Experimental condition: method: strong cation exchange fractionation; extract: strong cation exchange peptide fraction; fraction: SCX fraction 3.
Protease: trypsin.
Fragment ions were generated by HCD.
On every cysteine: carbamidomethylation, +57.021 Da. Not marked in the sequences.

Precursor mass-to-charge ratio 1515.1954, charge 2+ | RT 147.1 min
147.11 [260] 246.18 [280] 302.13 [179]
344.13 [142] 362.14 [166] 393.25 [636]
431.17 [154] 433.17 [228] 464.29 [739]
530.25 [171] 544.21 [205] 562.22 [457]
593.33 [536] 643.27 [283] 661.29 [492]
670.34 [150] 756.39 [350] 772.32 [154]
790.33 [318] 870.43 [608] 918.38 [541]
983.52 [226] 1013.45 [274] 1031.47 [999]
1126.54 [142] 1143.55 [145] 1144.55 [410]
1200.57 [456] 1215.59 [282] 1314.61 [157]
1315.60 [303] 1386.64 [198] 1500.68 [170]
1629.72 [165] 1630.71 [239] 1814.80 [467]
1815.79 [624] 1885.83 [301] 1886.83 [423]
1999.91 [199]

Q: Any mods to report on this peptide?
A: Negative.

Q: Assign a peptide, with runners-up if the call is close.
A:
1. MTEAEVEQLLAGQEDANGCINYEAFVK [99%]

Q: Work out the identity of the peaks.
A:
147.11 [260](y1) 246.18 [280](y2) 302.13 [179](TEA internal)
344.13 [142](b3-H2O) 362.14 [166](b3) 393.25 [636](y3)
431.17 [154](TEAE internal) 433.17 [228](b4) 464.29 [739](y4)
530.25 [171](?) 544.21 [205](b5-H2O) 562.22 [457](b5)
593.33 [536](y5) 643.27 [283](b6-H2O) 661.29 [492](b6)
670.34 [150](?) 756.39 [350](y6) 772.32 [154](b7-H2O)
790.33 [318](b7) 870.43 [608](y7) 918.38 [541](b8)
983.52 [226](y8) 1013.45 [274](?) 1031.47 [999](b9)
1126.54 [142](b10-H2O) 1143.55 [145](y9) 1144.55 [410](b10)
1200.57 [456](y10) 1215.59 [282](b11) 1314.61 [157](y11)
1315.60 [303](?) 1386.64 [198](?) 1500.68 [170](y13)
1629.72 [165](y14) 1630.71 [239](y14 iso1) 1814.80 [467](y16)
1815.79 [624](y16 iso1) 1885.83 [301](y17) 1886.83 [423](b18)
1999.91 [199](?)

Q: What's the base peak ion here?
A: m/z 1031.47 = b9; the first 9 residues (MTEAEVEQL), charge 1+.

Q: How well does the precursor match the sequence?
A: A theoretical m/z of 1515.1970 puts the error at -1.0 ppm.

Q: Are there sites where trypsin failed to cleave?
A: Missed cleavages: none.